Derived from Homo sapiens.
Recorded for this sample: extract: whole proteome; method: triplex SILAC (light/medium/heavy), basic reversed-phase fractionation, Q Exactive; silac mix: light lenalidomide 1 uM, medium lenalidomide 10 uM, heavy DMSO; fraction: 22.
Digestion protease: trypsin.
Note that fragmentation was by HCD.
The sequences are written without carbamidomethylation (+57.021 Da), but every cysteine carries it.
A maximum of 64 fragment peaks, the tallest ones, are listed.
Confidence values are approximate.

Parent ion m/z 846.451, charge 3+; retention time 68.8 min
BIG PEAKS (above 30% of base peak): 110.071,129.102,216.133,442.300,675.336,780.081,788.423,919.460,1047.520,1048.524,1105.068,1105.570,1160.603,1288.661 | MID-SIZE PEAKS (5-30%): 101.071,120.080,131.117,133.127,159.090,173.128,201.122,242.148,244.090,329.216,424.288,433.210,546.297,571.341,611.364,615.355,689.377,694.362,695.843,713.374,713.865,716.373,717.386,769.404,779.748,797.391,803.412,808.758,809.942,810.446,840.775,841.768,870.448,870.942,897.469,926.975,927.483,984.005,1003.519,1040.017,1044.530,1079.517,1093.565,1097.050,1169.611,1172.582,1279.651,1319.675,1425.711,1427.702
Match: ISKIENLSNLHQLQMLELGSNR
Estimated confidence: high
Chemical formula: C108H185N33O35S; Calculated mass: 2536.3432 Da; Cleavages seen: 16 of 21; From protein: Protein phosphatase 1 regulatory subunit 7 (PPP1R7, Q15435); Residues: 176-197; Taxon: Homo sapiens; Neutral mass: 2536.331 Da
Peak labels:
m/z 101.071: imm(Q)
m/z 110.071: imm(H)
m/z 173.128: a2
m/z 201.122: b2
m/z 216.133: SK internal
m/z 242.148: QL internal
m/z 244.090: EN internal
m/z 329.216: b3
m/z 424.288: b4-H2O
m/z 433.210: y4
m/z 442.300: b4
m/z 546.297: y5
m/z 571.341: b5
m/z 675.336: y6
m/z 689.377: b12++
m/z 779.748: y20+++
m/z 780.081: y20+++ isotope
m/z 788.423: y7
m/z 808.758: y21+++
m/z 809.942: b14++
m/z 810.446: b14++ isotope
m/z 840.775: precursor-NH3+++
m/z 870.448: y15++
m/z 870.942: y15++ isotope
m/z 919.460: y8
m/z 926.975: y16++
m/z 927.483: y16++ isotope
m/z 984.005: y17++
m/z 1040.017: y18-NH3++
m/z 1047.520: y9
m/z 1048.524: y18++
m/z 1105.068: y19++
m/z 1105.570: y19++ isotope
m/z 1160.603: y10
m/z 1288.661: y11
m/z 1425.711: y12